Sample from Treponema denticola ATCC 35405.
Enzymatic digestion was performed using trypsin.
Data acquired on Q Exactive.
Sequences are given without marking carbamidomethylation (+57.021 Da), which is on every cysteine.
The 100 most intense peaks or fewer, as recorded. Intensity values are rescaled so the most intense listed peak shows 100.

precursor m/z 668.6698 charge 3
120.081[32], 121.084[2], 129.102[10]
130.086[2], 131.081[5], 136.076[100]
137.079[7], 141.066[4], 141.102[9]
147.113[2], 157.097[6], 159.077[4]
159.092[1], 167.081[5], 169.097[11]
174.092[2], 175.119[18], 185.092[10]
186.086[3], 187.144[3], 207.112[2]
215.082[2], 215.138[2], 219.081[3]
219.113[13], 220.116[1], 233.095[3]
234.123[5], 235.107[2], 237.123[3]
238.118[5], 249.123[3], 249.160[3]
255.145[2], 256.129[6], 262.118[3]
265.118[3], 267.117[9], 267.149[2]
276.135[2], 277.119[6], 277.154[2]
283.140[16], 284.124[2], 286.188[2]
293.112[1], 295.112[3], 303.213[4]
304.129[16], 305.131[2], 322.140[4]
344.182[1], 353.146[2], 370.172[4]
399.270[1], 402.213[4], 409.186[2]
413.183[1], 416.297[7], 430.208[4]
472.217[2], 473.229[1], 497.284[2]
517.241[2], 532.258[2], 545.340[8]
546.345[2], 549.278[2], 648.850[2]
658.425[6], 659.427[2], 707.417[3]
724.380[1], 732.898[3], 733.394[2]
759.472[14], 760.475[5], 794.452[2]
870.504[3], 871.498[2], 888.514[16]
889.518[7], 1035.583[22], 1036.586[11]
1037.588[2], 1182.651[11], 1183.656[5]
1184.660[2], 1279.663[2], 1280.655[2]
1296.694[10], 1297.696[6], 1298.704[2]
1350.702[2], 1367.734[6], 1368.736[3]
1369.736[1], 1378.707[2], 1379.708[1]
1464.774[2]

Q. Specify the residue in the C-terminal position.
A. Arginine, i.e. R.

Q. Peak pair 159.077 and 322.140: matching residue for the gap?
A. Delta = 163.063; match: tyrosine (Y) (residue mass 163.063).

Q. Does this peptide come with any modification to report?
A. The answer is no.

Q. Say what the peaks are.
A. y1+ +R = 175.119 | y2+ +K = 303.213 | y3+ +I = 416.297 | y4+ +E = 545.340 | y5+ +I = 658.425 | y6+ +T = 759.472 | y7+ +E = 888.514 | y8+ +F = 1035.583 | y9+ +F = 1182.651 | y10+ +N = 1296.694 | y10++ = 648.850 | y11+ +A = 1367.734 | y12+ +P = 1464.774 | y12++ = 732.898 | b2+ +GT = 159.077 | b3+ +Y = 322.140 | y2-NH3+ = 286.188 | y3-NH3+ = 399.270 | y7-H2O+ = 870.504 | y10-NH3+ = 1279.663 | y11-NH3+ = 1350.702 | y12-NH3++ = 724.380 | b2-H2O+ = 141.066 | b3-H2O+ = 304.129 | a2+ = 131.081 | int. PA-CO = 141.102 | int. SP-CO = 157.097 | int. SP-H2O = 167.081 | int. PA = 169.097 | int. SP = 185.092 | int. AN = 186.086 | int. TI-CO = 187.144 | int. TI = 215.138 | int. MS = 219.081 | int. NF-CO = 234.123 | int. TY-CO = 237.123 | int. SPA-H2O = 238.118 | int. FE-CO = 249.123 | int. SPA = 256.129 | int. NF = 262.118 | int. TY = 265.118 | int. YM-CO = 267.117 | int. FE = 277.119 | int. PAN = 283.140 | int. YM = 295.112 | int. ETI = 344.182 | int. SPAN = 370.172 | int. NFF = 409.186 | int. PANF = 430.208 | imm. F = 120.081 | imm. Y = 136.076 | imm. F isotope = 121.084 | imm. Y isotope = 137.079 | b3-H2O+ isotope = 305.131 | y4+ isotope = 546.345 | y5+ isotope = 659.427 | y12++ isotope = 733.394 | y6+ isotope = 760.475 | y7+ isotope = 889.518 | y8+ isotope = 1036.586 | y8+ 2nd isotope = 1037.588 | y9+ isotope = 1183.656 | y9+ 2nd isotope = 1184.660 | y10-NH3+ isotope = 1280.655 | y10+ isotope = 1297.696 | y10+ 2nd isotope = 1298.704 | y11+ isotope = 1368.736 | y11+ 2nd isotope = 1369.736

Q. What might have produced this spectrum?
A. GTYMSPANFFETIEIKR (99%)

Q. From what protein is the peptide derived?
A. VWFA domain-containing protein (TDE_2694, Q73J82), residues 601 to 617.

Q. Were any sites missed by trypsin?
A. 1 altogether: after K16.